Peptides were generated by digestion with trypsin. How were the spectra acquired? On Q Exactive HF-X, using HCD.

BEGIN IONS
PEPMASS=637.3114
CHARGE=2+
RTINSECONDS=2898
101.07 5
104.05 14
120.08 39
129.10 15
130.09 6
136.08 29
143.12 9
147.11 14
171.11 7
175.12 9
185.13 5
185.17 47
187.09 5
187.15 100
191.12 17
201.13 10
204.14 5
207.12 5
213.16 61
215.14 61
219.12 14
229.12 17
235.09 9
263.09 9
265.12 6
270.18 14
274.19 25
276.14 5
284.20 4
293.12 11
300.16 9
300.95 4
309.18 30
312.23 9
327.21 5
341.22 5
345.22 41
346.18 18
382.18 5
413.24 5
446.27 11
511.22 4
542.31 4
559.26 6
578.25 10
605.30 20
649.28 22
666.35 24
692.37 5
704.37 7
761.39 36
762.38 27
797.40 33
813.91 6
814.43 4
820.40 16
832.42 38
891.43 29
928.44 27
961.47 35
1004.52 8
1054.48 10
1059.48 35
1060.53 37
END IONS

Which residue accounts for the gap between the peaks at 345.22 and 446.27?
Difference 101.05, in line with threonine (T) (residue mass 101.05).

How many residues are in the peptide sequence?
Peptide length = 11 residues.

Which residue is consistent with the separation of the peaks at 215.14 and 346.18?
The match is methionine (M): gap 131.04, residue mass 131.04.

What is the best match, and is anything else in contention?
TLMMMGYTPTK
Match confidence: 99%

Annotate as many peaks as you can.
187.15 → a2
215.14 → b2
345.22 → y3
1059.48 → y9
797.40 → y7
136.08 → immonium Y
928.44 → y8
666.35 → y6
346.18 → b3
129.10 → y1-18
104.05 → immonium M
147.11 → y1
446.27 → y4
300.16 → TPT internal
130.09 → y1-17
327.21 → y3-18
Probable co-eluting peptide: VLVEAGVSEDVR, 2+, precursor 636.85. Ions: y1 175.12, b2 213.16, y2 274.19, b3 312.23, y5 605.30, y6 704.37, y7 761.39, y8 832.42, y9 961.47